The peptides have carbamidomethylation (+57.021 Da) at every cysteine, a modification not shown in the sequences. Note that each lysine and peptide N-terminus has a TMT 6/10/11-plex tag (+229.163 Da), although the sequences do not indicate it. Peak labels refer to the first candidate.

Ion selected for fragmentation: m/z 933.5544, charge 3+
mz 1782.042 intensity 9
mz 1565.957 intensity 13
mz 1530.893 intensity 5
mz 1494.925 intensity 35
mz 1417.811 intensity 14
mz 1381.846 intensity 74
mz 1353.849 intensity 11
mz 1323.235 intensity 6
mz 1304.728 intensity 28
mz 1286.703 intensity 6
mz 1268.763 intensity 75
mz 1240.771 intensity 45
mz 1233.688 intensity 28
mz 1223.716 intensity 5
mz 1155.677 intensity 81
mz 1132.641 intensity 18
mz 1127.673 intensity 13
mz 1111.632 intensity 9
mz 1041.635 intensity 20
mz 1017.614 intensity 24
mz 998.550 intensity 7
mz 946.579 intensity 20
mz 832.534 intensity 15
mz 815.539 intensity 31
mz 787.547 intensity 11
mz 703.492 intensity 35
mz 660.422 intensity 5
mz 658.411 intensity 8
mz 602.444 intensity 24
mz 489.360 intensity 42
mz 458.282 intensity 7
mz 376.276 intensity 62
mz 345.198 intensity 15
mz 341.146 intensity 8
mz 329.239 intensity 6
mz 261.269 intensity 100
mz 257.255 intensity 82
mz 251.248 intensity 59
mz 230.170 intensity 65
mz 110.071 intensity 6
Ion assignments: 376.276 [y1]; 489.360 [y2]; 602.444 [y3]; 703.492 [y4]; 832.534 [y5]; 946.579 [y6]; 1017.614 [y7]; 1132.641 [y8]; 1233.688 [y9]; 1304.728 [y10]; 1417.811 [y11]; 1530.893 [y12]; 345.198 [b1]; 458.282 [b2]; 815.539 [b3]; 1041.635 [b5]; 1155.677 [b6]; 1268.763 [b7]; 1381.846 [b8]; 1494.925 [b9]; 1565.957 [b10]; 1782.042 [b12]; 787.547 [a3]; 1240.771 [a7]; 1353.849 [a8]; 341.146 [internal PEN]; 230.170 [tag ion]
Best match: DLKPENILLATDANETLIK
Confidence: 0.99
Not ruled out: none
Modifications: only the fixed ones
Monoisotopic mass: 2797.6409 Da
Mass error: +0.2 ppm
Cleavages seen: 17 of 18
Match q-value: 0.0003
Protein match: Serine/threonine-protein kinase Chk2 (MGAL_10B060534, A0A8B6BTP5)
Position in protein: 284-302
Species: Mytilus galloprovincialis
Stretches of unproven order: P4-E5

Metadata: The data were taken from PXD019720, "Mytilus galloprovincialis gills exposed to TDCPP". The sample analysed here came from Mytilus galloprovincialis. The enzyme used for digestion was trypsin. The instrument in this experiment was LTQ Orbitrap Elite.